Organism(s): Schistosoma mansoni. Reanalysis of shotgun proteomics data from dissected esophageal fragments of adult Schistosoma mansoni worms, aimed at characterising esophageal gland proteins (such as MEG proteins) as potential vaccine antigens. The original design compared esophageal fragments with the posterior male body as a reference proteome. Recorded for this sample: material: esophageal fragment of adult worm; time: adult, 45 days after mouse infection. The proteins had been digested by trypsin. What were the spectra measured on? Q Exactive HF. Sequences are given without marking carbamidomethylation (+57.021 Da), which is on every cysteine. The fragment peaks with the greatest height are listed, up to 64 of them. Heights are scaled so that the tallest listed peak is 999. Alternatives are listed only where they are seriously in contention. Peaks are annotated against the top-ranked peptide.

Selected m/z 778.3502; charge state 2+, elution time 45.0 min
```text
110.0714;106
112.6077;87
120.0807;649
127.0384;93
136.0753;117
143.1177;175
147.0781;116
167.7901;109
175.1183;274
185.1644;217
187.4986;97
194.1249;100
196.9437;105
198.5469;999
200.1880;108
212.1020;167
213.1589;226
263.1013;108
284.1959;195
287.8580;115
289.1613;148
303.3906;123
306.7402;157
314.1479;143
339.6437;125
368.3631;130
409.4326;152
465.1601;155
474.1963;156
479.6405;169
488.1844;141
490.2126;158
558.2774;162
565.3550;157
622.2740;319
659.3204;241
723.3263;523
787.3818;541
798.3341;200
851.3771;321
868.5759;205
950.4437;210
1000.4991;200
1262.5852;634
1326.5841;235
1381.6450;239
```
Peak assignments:
175.1183: y1 +R
289.1613: y2 +N
622.2740: y4 +WM(ox)
723.3263: y5 +T
851.3771: y6 +Q
950.4437: y7 +V
1326.5841: y10 +FDN
558.2774: y4-CH4SO
659.3204: y5-CH4SO
787.3818: y6-CH4SO
1262.5852: y10-CH4SO
212.1020: b2-H2O
474.1963: b4-H2O
120.0807: immonium F
Best candidate: QTFDNVQTWM(ox)NR, probability 99%
Mods: oxidation on M10 | Theoretical neutral mass: 1554.6885 Da | Mass error: -1.7 ppm | Explained intensity: 45% | Cleavages seen: 7 of 11 | From protein: Ras-related protein Rab-13 (Q26554) | Protein's organism: Schistosoma mansoni | Order not fixed by the main ion series: Q1-T2, F3-N5, W9-M10